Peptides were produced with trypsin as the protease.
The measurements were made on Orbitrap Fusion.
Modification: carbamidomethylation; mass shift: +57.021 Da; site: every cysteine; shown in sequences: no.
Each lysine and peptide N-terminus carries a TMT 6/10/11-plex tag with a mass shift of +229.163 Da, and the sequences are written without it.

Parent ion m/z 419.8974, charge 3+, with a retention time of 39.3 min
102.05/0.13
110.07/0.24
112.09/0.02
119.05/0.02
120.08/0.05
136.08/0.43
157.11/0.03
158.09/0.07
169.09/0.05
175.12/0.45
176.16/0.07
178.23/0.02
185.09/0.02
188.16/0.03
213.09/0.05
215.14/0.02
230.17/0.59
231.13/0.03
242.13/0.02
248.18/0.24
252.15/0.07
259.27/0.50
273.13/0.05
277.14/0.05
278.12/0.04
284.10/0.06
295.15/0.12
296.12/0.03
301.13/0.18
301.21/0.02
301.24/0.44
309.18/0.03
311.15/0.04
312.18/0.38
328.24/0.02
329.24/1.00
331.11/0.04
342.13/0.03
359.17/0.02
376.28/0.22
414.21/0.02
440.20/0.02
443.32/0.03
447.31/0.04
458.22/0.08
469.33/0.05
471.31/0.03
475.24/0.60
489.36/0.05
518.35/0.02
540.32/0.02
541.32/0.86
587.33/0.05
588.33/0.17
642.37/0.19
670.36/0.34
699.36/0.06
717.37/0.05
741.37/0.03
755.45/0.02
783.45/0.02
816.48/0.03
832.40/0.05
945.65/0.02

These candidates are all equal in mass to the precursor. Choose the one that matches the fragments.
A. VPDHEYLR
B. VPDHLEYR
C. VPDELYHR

The answer is C. Match counts for b and y ions: 5 for A, 5 for B and 10 for C.

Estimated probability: 99%
Peaks accounted for:
102.05	E immonium
110.07	H immonium
112.09	R-NH3 immonium
136.08	Y immonium
157.11	y(1)-H2O
158.09	y(1)-NH3
175.12	y(1)
185.09	internal PD-CO
213.09	internal PD
230.17	intact tag
273.13	internal YH-CO
295.15	y(2)-NH3
301.13	internal YH
301.24	a(1)
312.18	y(2)
329.24	b(1)
342.13	internal PDE
414.21	internal LYH
458.22	y(3)-NH3
475.24	y(3)
541.32	b(3)
588.33	y(4)
642.37	a(4)
670.36	b(4)
699.36	y(5)-H2O
717.37	y(5)
755.45	a(5)
783.45	b(5)
832.40	y(6)